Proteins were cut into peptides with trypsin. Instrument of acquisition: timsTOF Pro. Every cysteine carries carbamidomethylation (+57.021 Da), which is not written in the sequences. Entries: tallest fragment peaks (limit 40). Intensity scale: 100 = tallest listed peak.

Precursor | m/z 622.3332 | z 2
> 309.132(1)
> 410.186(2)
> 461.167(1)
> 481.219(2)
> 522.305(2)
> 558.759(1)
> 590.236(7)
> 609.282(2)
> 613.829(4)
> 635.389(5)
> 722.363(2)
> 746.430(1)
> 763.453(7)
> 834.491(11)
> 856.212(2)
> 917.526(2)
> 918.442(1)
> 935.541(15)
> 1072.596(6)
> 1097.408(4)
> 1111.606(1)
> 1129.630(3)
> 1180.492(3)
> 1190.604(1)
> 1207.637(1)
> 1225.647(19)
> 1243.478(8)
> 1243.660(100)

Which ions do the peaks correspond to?
y4 = 522.305, y5 +I = 635.389, y6 +Q = 763.453, y7 +A = 834.491, y8 +T = 935.541, y9 +H = 1072.596, y10 +G = 1129.630, b4 = 309.132, b5 +T = 410.186, b6 +A = 481.219, b7 +Q = 609.282, b8 +I = 722.363, y6-NH3 = 746.430, y8-H2O = 917.526, y10-H2O = 1111.606, p-NH3 2+ = 613.829, p = 1243.660

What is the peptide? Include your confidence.
  GGGHTAQIYAIR (prob. 0.99)